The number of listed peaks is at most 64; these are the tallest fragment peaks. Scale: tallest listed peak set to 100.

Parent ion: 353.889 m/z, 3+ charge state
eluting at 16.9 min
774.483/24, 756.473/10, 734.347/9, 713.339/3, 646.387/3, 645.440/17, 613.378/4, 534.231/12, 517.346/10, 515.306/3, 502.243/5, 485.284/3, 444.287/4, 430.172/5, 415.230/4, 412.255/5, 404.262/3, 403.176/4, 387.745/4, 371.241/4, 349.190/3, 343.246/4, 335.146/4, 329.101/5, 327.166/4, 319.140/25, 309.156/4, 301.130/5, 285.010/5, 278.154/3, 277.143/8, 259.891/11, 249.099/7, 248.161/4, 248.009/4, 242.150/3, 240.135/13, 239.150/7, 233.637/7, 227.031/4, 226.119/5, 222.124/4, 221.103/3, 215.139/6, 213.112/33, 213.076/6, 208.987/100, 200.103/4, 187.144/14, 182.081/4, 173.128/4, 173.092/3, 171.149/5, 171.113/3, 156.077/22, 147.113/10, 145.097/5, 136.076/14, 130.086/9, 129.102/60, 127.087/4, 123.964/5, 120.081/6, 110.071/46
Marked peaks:
y1 +K 147.113
y2 +T 248.161
y3 +R 404.262
y4 +I 517.346
y5 +K 645.440
y6 +E 774.483
y6(2+) 387.745
y7(2+) +I 444.287
b2 +AT 173.092
y1-H2O 129.102
y1-NH3 130.086
y6-H2O 756.473
a2 145.097
Candidates, best first:
1. ATIEKIRTK (99%)
PTMs: none; Formula: C46H86N14O14; Monoisotopic mass: 1058.6448 Da; Matched intensity: 25%; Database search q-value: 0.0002; Species: Homo sapiens; Order taken from the database: A1-T2
Another precursor seems to contribute: RTLNKVAMK [z=3] - y2 278.154, y3 349.190, b3 371.241, b4 485.284, b5 613.378

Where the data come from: The sample analysed here came from Homo sapiens. Sample conditions: material: lung tumor tissue; clinical group: non-small cell lung carcinoma; extract: MHC class I immunoprecipitation (W6/32), eluted peptides. Protease treatment was omitted before the peptides were measured. Spectrometer: orbitrap.